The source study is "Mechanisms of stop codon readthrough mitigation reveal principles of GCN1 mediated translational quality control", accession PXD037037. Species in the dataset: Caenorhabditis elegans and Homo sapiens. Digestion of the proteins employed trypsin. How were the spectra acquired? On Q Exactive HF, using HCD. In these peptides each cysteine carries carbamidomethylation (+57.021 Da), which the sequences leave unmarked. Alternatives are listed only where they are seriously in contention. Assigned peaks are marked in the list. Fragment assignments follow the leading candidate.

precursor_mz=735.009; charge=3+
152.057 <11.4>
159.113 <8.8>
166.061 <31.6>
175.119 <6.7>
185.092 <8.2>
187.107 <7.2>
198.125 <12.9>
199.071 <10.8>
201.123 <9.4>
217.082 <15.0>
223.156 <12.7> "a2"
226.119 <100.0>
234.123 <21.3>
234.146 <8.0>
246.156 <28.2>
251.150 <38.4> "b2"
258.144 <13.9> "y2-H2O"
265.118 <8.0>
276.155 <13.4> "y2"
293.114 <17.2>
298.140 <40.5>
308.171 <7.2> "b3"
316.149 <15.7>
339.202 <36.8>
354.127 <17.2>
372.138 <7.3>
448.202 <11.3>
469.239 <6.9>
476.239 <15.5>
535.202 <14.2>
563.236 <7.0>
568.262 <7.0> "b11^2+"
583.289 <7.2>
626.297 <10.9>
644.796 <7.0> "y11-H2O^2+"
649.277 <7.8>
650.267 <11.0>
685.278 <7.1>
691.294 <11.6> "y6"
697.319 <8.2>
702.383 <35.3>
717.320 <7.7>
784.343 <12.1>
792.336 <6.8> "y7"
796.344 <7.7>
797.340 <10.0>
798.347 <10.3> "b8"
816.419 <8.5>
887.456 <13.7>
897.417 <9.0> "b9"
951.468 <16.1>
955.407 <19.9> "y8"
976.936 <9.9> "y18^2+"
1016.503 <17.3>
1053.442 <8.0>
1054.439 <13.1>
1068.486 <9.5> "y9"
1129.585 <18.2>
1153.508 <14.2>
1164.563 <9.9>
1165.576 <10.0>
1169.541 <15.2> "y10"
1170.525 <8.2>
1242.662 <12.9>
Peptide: IHGGFGNDVHTIYTDDNAEK
Probability: 99%
Intensity explained: 20%; Order not shown by the fragments: I1-H2, G4-D8, D15-A18, E19-K20
Probable second peptide in the scan: DTVVEQFSNGDEK (2+), giving b2 217.082 | b3 316.149 | y4 448.202 | y6 649.277 | y7 796.344 | y9 1053.442